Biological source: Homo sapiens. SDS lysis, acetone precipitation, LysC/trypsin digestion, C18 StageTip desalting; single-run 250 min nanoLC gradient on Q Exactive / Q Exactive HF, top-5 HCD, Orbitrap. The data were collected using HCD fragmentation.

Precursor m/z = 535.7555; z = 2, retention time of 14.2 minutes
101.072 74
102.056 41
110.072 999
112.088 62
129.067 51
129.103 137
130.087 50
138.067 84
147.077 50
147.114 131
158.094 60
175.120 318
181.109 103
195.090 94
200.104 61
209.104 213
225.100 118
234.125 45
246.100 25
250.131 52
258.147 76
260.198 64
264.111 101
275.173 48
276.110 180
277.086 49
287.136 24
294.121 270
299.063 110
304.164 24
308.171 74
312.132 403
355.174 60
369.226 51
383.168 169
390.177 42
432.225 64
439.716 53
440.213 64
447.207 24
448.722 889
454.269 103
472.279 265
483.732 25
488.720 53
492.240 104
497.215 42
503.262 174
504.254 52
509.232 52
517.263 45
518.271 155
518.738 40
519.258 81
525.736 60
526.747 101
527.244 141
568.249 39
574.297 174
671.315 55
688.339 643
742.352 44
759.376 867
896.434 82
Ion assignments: Imm-Q = 101.072, Imm-E = 102.056, Imm-H = 110.072, Imm-R-NH3 = 112.088, a2 = 147.077, y1-NH3 = 158.094, y1 = 175.120, int HA-CO = 181.109, int AQ = 200.104, int HA = 209.104, int SH = 225.100, y2-NH3 = 287.136, b3-H2O = 294.121, y2 = 304.164, b3 = 312.132, a4 = 355.174, b4 = 383.168, y3 = 432.225, y8-H2O++ = 439.716, y8-NH3++ = 440.213, y8++ = 448.722, y9-NH3++ = 483.732, y9++ = 492.240, b5 = 497.215, y4 = 503.262, p-H2O++ = 526.747, p-NH3++ = 527.244, b6 = 568.249, y5 = 574.297, y6-NH3 = 671.315, y6 = 688.339, y7-NH3 = 742.352, y7 = 759.376, y8 = 896.434
Best match: SSHANAAQER, probability 99%
Modifications: none | Elemental formula: C41H67N17O17 | Error: +5.9 ppm | Explained intensity: 73% | Observed mass: 1069.496 Da